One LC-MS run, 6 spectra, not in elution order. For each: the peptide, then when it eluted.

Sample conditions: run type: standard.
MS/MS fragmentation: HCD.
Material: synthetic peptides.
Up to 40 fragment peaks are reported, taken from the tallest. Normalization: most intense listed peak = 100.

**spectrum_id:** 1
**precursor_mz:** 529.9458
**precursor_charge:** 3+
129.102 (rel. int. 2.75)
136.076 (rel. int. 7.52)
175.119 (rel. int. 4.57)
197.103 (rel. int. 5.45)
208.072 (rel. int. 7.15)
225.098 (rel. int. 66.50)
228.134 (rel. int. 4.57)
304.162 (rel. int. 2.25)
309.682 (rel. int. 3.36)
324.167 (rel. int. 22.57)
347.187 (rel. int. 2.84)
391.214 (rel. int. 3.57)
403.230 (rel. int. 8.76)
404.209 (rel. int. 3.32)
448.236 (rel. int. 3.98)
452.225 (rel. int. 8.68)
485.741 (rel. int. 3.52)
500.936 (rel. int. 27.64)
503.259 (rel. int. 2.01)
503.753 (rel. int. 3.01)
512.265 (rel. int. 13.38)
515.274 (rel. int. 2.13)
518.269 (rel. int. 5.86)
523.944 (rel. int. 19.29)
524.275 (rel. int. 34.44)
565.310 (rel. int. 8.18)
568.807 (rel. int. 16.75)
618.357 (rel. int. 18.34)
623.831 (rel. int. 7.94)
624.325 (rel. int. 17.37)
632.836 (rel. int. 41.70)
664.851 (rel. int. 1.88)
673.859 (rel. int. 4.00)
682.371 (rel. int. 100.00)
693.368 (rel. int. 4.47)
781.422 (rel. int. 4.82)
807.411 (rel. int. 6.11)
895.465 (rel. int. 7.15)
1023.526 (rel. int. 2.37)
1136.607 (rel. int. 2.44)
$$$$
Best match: SHVQLQNYSKVER
Reliability: confident, 99%
Explained peaks: 175.119 = y(1); 304.162 = y(2); 403.230 = y(3); 618.357 = y(5); 309.682 = y(5)²⁺; 781.422 = y(6); 391.214 = y(6)²⁺; 895.465 = y(7); 448.236 = y(7)²⁺; 1023.526 = y(8); 512.265 = y(8)²⁺; 1136.607 = y(9); 568.807 = y(9)²⁺; 632.836 = y(10)²⁺; 682.371 = y(11)²⁺; 500.936 = y(12)³⁺; 225.098 = b(2); 324.167 = b(3); 452.225 = b(4); 565.310 = b(5); 693.368 = b(6); 347.187 = b(6)²⁺; 807.411 = b(7); 404.209 = b(7)²⁺; 485.741 = b(8)²⁺; 503.259 = y(8)-H2O²⁺; 503.753 = y(8)-NH3²⁺; 623.831 = y(10)-H2O²⁺; 624.325 = y(10)-NH3²⁺; 673.859 = y(11)-NH3²⁺; 197.103 = a(2); 523.944 = parent-H2O³⁺; 524.275 = parent-NH3³⁺; 228.134 = VQ internal; 136.076 = imm. Y
RT: 19.8 min

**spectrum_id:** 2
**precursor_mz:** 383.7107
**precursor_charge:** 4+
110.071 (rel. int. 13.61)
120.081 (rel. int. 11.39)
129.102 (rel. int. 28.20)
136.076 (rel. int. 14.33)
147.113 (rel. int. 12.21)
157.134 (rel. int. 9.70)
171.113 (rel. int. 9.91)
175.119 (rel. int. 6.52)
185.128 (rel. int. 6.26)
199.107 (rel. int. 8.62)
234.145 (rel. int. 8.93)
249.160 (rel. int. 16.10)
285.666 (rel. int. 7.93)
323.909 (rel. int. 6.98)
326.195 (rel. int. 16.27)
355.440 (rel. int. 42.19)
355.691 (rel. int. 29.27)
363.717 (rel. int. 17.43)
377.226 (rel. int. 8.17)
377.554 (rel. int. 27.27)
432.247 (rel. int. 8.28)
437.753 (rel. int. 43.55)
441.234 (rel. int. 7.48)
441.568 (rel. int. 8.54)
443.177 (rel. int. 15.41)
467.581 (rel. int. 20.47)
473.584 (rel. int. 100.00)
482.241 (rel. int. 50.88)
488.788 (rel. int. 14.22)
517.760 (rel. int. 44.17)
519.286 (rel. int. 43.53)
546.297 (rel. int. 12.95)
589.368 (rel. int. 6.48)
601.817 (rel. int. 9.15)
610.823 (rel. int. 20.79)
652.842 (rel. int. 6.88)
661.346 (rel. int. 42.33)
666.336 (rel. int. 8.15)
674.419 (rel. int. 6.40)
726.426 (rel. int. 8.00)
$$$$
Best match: IPTEDLHHNLKSK
Reliability: confident, 99%
Explained peaks: 147.113 = y(1); 234.145 = y(2); 589.368 = y(5); 726.426 = y(6); 363.717 = y(6)²⁺; 432.247 = y(7)²⁺; 488.788 = y(8)²⁺; 326.195 = y(8)³⁺; 546.297 = y(9)²⁺; 610.823 = y(10)²⁺; 661.346 = y(11)²⁺; 473.584 = y(12)³⁺; 355.440 = y(12)⁴⁺; 441.234 = b(4); 129.102 = y(1)-H2O; 601.817 = y(10)-H2O²⁺; 443.177 = PTED internal; 110.071 = imm. H; 355.691 = y(12)⁴⁺ 13C
RT: 17.4 min

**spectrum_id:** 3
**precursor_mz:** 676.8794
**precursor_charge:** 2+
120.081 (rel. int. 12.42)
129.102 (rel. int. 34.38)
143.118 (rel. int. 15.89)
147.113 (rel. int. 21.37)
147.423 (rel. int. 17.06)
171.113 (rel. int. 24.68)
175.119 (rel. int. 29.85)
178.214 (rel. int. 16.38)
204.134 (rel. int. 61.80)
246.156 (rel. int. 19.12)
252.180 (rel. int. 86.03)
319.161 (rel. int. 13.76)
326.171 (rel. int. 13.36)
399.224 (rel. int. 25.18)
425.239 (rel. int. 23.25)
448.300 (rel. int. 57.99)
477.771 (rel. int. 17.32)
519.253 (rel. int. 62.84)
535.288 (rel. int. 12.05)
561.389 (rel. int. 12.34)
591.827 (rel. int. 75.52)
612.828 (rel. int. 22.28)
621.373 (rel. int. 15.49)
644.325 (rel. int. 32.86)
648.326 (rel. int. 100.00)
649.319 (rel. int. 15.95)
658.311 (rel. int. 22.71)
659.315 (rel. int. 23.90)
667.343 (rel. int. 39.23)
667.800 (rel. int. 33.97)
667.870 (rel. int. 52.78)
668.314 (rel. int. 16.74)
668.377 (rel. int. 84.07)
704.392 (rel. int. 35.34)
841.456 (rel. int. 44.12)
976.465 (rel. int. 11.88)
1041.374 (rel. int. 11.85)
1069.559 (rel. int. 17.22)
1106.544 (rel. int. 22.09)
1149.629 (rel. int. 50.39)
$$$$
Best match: AVLDLHGKSIDGK
Reliability: confident, 99%
Explained peaks: 147.113 = y(1); 204.134 = y(2); 319.161 = y(3); 704.392 = y(7); 841.456 = y(8); 477.771 = y(9)²⁺; 1069.559 = y(10); 535.288 = y(10)²⁺; 591.827 = y(11)²⁺; 171.113 = b(2); 399.224 = b(4); 1149.629 = b(11); 129.102 = y(1)-H2O; 143.118 = a(2); 667.870 = parent-H2O²⁺; 668.377 = parent-H2O²⁺ 13C
RT: 25.9 min

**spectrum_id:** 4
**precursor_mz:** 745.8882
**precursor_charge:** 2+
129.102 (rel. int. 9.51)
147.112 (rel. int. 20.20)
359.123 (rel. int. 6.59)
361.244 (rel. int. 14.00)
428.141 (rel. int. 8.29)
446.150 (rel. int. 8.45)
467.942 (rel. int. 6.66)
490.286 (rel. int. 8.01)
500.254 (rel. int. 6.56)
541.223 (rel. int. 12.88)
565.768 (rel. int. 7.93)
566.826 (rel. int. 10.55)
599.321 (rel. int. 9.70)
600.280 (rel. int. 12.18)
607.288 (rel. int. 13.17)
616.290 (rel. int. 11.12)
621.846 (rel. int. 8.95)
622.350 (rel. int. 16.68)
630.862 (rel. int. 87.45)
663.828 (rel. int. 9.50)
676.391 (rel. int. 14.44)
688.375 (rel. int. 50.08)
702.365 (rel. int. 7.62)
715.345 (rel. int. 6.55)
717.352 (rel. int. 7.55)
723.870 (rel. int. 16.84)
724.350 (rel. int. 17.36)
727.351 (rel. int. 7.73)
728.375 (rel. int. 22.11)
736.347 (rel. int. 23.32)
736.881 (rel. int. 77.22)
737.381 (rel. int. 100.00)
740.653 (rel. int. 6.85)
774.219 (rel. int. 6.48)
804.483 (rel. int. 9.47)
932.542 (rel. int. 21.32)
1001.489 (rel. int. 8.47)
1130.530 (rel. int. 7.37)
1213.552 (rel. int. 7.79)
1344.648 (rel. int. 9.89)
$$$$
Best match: DDQSIQKSVETIK
Reliability: confident, 99%
Explained peaks: 147.112 = y(1); 361.244 = y(3); 490.286 = y(4); 676.391 = y(6); 804.483 = y(7); 932.542 = y(8); 566.826 = y(10)²⁺; 630.862 = y(11)²⁺; 688.375 = y(12)²⁺; 359.123 = b(3); 446.150 = b(4); 1001.489 = b(9); 1130.530 = b(10); 565.768 = b(10)²⁺; 616.290 = b(11)²⁺; 1344.648 = b(12); 129.102 = y(1)-H2O; 621.846 = y(11)-H2O²⁺; 622.350 = y(11)-NH3²⁺; 428.141 = b(4)-H2O; 541.223 = b(5)-H2O; 1213.552 = b(11)-H2O; 607.288 = b(11)-H2O²⁺; 663.828 = b(12)-H2O²⁺; 736.881 = parent-H2O²⁺; 737.381 = parent-NH3²⁺
RT: 27.6 min

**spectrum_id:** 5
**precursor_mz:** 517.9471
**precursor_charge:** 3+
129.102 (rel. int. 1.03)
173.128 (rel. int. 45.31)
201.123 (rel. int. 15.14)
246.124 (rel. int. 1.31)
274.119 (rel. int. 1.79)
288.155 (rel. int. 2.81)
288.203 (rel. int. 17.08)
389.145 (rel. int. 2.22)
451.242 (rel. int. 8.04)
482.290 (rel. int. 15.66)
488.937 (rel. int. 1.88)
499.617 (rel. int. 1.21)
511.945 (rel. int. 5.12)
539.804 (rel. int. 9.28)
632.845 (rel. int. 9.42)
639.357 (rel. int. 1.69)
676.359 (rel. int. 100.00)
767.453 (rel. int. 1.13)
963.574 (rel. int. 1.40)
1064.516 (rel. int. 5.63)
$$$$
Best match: SISWDPVKVHDIR
Reliability: confident, 99%
Explained peaks: 288.203 = y(2); 639.357 = y(5); 767.453 = y(6); 963.574 = y(8); 482.290 = y(8)²⁺; 539.804 = y(9)²⁺; 632.845 = y(10)²⁺; 676.359 = y(11)²⁺; 451.242 = y(11)³⁺; 488.937 = y(12)³⁺; 201.123 = b(2); 288.155 = b(3); 173.128 = a(2); 511.945 = parent-H2O³⁺; 246.124 = SW-CO internal; 274.119 = SW internal; 389.145 = SWD internal
RT: 34.0 min

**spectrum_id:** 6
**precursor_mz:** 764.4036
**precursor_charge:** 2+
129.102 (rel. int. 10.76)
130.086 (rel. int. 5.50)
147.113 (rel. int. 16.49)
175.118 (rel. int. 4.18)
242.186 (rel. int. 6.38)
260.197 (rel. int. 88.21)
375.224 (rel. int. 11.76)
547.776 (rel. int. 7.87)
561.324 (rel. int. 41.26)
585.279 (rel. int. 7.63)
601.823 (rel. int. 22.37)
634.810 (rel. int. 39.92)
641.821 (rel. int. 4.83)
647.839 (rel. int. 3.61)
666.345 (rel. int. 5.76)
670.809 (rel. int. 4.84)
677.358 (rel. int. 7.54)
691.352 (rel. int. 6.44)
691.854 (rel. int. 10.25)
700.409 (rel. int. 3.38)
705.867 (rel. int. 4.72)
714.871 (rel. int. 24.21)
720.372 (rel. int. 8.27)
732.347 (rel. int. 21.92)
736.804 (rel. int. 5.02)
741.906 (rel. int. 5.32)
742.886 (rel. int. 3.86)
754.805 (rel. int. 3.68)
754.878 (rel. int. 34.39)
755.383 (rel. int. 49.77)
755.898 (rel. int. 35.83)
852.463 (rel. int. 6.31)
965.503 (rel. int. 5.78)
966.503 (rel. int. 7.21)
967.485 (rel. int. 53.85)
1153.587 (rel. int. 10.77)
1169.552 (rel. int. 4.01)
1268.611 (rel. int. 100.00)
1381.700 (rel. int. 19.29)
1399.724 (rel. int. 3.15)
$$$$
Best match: VPEERLQDSVDLK
Reliability: confident, 99%
Explained peaks: 147.113 = y(1); 260.197 = y(2); 375.224 = y(3); 561.324 = y(5); 601.823 = y(10)²⁺; 666.345 = y(11)²⁺; 714.871 = y(12)²⁺; 852.463 = b(7); 967.485 = b(8); 1153.587 = b(10); 1268.611 = b(11); 634.810 = b(11)²⁺; 1381.700 = b(12); 691.352 = b(12)²⁺; 129.102 = y(1)-H2O; 130.086 = y(1)-NH3; 242.186 = y(2)-H2O; 705.867 = y(12)-H2O²⁺; 755.898 = parent-NH3²⁺; 691.854 = b(12)²⁺ 13C
RT: 29.0 min